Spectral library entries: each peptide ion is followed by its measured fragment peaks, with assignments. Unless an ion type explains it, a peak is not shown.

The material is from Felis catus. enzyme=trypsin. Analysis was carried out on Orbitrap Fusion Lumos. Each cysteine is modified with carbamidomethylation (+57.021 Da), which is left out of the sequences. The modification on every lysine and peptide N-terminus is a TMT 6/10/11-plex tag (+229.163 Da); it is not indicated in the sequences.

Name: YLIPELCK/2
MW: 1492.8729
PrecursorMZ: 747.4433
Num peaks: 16
136.076 9 imm Y
230.170 42 tag ion
365.239 7 a1+
376.276 13 y1+
393.234 33 b1+
478.323 8 a2+
506.318 63 b2+
536.306 11 y2+
591.408 9 a3+
619.402 46 b3+
649.391 13 y3+
778.434 6 y4+
845.501 6 b5+
875.486 100 y5+
988.571 17 y6+
1101.651 9 y7+
Certainty: 99%